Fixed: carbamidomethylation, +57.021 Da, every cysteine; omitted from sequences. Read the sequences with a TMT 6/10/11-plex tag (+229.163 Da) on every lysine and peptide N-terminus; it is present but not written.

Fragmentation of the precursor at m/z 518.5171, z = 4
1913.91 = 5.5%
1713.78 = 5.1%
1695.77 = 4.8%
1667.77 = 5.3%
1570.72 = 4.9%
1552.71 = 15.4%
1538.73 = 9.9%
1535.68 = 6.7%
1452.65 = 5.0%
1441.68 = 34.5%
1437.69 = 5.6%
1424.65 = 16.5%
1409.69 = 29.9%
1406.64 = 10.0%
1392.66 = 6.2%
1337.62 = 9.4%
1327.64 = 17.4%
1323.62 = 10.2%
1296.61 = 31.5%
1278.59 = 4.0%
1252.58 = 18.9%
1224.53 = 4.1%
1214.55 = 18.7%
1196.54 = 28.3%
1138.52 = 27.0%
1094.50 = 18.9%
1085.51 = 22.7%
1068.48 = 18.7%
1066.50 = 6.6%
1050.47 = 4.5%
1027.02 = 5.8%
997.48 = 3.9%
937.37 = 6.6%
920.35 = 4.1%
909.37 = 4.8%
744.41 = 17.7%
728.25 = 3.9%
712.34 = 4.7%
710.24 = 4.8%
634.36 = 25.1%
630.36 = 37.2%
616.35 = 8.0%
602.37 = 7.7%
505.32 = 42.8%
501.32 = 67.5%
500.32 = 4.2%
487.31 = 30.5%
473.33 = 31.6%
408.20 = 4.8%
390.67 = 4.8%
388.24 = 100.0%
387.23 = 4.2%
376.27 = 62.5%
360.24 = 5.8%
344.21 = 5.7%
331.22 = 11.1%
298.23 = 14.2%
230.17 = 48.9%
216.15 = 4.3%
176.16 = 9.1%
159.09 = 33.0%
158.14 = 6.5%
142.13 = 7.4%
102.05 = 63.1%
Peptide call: TGLENLENWLEEK, carrying a calcium ion in place of two protons (+37.947 Da) at an undetermined site
Match probability: 90%
Organism: Nematostella vectensis | Measured neutral mass: 2070.039 Da
Marked peaks: 102.05 [E immonium], 159.09 [W immonium], 230.17 [whole tag], 331.22 [b1], 360.24 [a2], 376.27 [y1], 388.24 [b2], 473.33 [a3], 487.31 [y2-H2O], 501.32 [b3], 505.32 [y2], 602.37 [a4], 616.35 [y3-H2O], 630.36 [b4], 634.36 [y3], 712.34 [y9-H2O²⁺], 744.41 [b5], 1138.52 [b8], 1196.54 [y7-H2O], 1214.55 [y7], 1327.64 [y8], 1409.69 [a10], 1424.65 [y9-NH3], 1437.69 [b10], 1441.68 [y9], 1552.71 [y10-H2O], 1570.72 [y10], 1667.77 [a12], 1695.77 [b12]

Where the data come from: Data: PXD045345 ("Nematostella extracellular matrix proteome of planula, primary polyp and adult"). Sample: Nematostella vectensis. Sample conditions: material: decellularized mesoglea (extracellular matrix). enzyme=trypsin. The peptides were measured on Q Exactive.